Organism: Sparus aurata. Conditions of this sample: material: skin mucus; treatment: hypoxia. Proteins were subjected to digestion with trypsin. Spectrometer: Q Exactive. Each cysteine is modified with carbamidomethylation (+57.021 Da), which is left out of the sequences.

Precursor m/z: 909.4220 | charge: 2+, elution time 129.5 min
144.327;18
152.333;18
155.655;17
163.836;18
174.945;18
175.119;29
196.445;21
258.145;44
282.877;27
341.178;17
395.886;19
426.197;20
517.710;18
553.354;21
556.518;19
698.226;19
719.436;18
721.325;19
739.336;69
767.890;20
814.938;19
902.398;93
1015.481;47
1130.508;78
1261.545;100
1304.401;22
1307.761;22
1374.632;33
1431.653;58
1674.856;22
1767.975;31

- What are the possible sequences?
  - SGLEGLMDLYSQGYER - 0.99

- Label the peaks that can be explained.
  175.119: y1; 739.336: y6; 902.398: y7; 1015.481: y8; 1130.508: y9; 1261.545: y10; 1374.632: y11; 1431.653: y12; 258.145: b3; 721.325: y6-18; 426.197: b5-18

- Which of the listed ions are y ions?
  y1, y6, y7, y8, y9, y10, y11 and y12.

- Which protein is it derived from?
  Protein phosphatase 6, regulatory subunit 2a (PPP6R2, A0A671Y9Z8), residues 281 to 296.